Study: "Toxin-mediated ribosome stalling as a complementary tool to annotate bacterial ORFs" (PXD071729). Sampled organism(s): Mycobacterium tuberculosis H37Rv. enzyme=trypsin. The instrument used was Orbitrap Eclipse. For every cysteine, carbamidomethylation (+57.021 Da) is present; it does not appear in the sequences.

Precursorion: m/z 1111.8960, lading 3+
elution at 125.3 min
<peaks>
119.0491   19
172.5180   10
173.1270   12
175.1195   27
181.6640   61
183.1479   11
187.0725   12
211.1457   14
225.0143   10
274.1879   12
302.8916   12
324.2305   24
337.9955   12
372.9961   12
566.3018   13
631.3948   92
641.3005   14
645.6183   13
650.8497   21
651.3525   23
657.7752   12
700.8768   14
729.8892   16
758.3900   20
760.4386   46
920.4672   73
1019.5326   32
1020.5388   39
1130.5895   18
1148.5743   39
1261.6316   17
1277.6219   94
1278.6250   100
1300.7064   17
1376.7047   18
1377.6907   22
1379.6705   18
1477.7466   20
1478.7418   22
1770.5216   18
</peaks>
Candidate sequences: {"SFGGGPVGVSTLAVAVGEEAATVEEVCEPFLVR": "probable"}
Chemical formula: C147H233N37O49S
Calculated monoisotopic mass: 3332.6599 Da
Mass error: +1.9 ppm
Share of listed intensity explained: 64%
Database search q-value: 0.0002
Protein match: Holliday junction branch migration complex subunit RuvB (ruvB, P9WGW1)
Location: 276-308
Organism: Mycobacterium tuberculosis
Observed mass: 3332.666 Da
Order taken from the database: S1-V9, S10-A13, V14-A15, V16-A21, P29-L31
Interpreted peaks:
<peaks>
119.0491   19 <n/a>
172.5180   10 <n/a>
173.1270   12 <n/a>
175.1195   27 <y1>
181.6640   61 <n/a>
183.1479   11 <n/a>
187.0725   12 <internal-GE>
211.1457   14 <n/a>
225.0143   10 <n/a>
274.1879   12 <y2>
302.8916   12 <n/a>
324.2305   24 <n/a>
337.9955   12 <n/a>
372.9961   12 <n/a>
566.3018   13 <n/a>
631.3948   92 <y5>
641.3005   14 <b8-H2O>
645.6183   13 <n/a>
650.8497   21 <n/a>
651.3525   23 <n/a>
657.7752   12 <n/a>
700.8768   14 <n/a>
729.8892   16 <n/a>
758.3900   20 <b9>
760.4386   46 <y6>
920.4672   73 <y7>
1019.5326   32 <y8>
1020.5388   39 <y8 isotope>
1130.5895   18 <b13>
1148.5743   39 <y9>
1261.6316   17 <n/a>
1277.6219   94 <y10>
1278.6250   100 <y10 isotope>
1300.7064   17 <b15>
1376.7047   18 <y11>
1377.6907   22 <n/a>
1379.6705   18 <n/a>
1477.7466   20 <y12>
1478.7418   22 <y12 isotope>
1770.5216   18 <n/a>
</peaks>